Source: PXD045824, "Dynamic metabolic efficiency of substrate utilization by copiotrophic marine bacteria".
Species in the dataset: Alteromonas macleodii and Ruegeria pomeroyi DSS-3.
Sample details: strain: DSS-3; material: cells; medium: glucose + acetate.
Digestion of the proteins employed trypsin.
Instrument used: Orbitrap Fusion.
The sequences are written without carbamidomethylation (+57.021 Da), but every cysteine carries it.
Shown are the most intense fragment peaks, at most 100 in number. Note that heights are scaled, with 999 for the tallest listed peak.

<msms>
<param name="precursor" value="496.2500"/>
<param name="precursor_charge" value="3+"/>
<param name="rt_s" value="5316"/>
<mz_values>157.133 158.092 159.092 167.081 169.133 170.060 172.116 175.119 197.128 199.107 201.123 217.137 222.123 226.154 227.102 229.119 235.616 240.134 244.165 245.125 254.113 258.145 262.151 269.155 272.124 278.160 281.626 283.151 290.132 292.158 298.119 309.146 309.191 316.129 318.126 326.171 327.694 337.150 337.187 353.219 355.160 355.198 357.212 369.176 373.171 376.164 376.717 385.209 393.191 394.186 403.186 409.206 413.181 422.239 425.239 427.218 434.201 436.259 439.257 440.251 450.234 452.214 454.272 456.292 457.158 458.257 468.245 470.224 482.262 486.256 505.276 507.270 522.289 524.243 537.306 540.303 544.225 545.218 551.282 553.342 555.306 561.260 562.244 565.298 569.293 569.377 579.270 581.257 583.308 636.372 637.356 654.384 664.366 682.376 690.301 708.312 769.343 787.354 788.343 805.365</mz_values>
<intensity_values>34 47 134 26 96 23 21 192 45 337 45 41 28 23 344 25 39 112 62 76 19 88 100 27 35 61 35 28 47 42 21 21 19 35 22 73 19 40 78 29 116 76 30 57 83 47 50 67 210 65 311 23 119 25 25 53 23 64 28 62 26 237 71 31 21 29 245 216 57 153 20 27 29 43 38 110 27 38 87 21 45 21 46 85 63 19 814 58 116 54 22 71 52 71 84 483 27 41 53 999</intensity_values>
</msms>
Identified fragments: 175.119 (y1 +R), 262.151 (y2 +S), 393.191 (y3 +M), 579.270 (y4 +W), 708.312 (y5 +E), 805.365 (y6 +P), 403.186 (y6^2), 258.145 (b2 +EK), 373.171 (b3 +D), 486.256 (b4 +L), 583.308 (b5 +P), 292.158 (b5^2), 682.376 (b6 +V), 158.092 (y1-17), 245.125 (y2-17), 376.164 (y3-17), 561.260 (y4-18), 562.244 (y4-17), 281.626 (y4-17^2), 690.301 (y5-18), 787.354 (y6-18), 788.343 (y6-17), 240.134 (b2-18), 355.160 (b3-18), 468.245 (b4-18), 565.298 (b5-18), 283.151 (b5-18^2), 664.366 (b6-18), 458.257 (a4), 654.384 (a6), 169.133 (internal PV-28), 197.128 (internal PV), 199.107 (internal PE-28), 201.123 (internal DL-28), 227.102 (internal PE), 229.119 (internal DL), 290.132 (internal WM-28), 298.119 (internal EW-18), 316.129 (internal EW), 318.126 (internal WM), 326.171 (internal DLP), 357.212 (internal KDL), 413.181 (internal PEW), 425.239 (internal DLPV), 544.225 (internal PEWM), 159.092 (imm(W))
Best match: EKDLPVPEWMSR, almost certain, 99%
Elemental formula: C66H103N17O20S | Precursor error: -0.3 ppm | Matched intensity: 71% | Bond coverage: 10 of 11 | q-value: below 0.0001 | Measured neutral mass: 1485.728 Da | Stretches of unproven order: E1-K2